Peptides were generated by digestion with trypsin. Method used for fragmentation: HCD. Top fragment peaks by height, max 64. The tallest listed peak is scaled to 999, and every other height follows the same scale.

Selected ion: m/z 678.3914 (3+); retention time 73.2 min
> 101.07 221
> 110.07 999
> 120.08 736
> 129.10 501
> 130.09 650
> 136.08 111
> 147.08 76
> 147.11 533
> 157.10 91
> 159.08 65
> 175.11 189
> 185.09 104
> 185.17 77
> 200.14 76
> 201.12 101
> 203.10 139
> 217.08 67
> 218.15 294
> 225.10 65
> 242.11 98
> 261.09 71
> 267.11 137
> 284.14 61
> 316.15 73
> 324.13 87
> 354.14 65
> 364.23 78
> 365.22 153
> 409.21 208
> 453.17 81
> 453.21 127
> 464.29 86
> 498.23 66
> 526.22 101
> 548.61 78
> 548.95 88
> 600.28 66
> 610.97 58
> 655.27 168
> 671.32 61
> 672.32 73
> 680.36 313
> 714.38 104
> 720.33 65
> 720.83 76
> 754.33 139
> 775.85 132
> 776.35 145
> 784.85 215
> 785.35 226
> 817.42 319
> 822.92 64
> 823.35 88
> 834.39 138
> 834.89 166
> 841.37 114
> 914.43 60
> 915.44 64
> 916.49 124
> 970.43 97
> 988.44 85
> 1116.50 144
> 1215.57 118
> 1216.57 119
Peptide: unidentified
Observed mass: 2032.152 Da